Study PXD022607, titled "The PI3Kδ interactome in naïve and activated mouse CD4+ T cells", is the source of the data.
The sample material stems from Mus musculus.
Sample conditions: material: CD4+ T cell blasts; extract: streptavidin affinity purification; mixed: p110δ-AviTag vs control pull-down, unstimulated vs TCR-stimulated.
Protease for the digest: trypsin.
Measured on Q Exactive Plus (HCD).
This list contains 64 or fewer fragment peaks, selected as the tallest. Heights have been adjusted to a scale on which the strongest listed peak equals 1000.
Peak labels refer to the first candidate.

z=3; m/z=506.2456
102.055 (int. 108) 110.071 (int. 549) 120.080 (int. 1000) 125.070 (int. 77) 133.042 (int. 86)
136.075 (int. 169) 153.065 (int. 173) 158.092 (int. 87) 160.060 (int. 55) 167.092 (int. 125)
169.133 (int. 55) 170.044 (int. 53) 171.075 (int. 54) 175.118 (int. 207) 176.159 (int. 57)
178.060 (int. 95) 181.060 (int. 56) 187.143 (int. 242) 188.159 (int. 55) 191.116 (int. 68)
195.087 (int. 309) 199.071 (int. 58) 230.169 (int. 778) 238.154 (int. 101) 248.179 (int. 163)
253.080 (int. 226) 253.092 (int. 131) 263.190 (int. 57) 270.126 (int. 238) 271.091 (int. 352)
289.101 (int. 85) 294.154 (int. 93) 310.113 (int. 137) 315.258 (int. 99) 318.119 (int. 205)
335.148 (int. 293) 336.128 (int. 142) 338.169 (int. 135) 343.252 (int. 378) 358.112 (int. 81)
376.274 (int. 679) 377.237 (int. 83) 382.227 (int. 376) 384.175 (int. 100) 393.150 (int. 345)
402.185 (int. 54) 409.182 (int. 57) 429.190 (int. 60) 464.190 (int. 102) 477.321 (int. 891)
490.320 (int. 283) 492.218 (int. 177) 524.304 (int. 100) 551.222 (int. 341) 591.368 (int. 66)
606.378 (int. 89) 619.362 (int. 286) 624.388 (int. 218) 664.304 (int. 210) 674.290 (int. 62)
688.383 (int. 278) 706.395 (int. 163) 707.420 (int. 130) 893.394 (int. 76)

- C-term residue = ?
  R, arginine.

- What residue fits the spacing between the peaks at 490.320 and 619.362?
  The gap is 129.042, which matches glutamate (E), residue mass 129.043.

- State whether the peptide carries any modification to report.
  Yes. Mods: a TMT 6/10/11-plex tag on the N-terminus, oxidation on M5 and carbamidomethylation on C9.

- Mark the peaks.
  175.12 (y1 +R) | 335.15 (y2 +C[Carbamidomethyl]) | 464.19 (y3 +E) | 551.22 (y4 +S) | 664.30 (y5 +L) | 343.25 (b1 +[TMT6plex]-L) | 490.32 (b2 +F) | 619.36 (b3 +E) | 706.40 (b4 +S) | 158.09 (y1-NH3) | 318.12 (y2-NH3) | 688.38 (b4-H2O) | 315.26 (a1) | 591.37 (a3) | 102.06 (immonium E) | 120.08 (immonium F) | 133.04 (immonium C(cam)) | 230.17 (tag ion)

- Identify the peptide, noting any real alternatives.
  [TMT6plex]-LFESM[Oxidation]LSEC[Carbamidomethyl]R - 99%

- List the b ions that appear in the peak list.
  b1, b2, b3 and b4.

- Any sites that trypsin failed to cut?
  No.

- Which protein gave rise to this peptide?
  Signal recognition particle subunit SRP68 (Srp68, Q8BMA6), residues 335 to 344.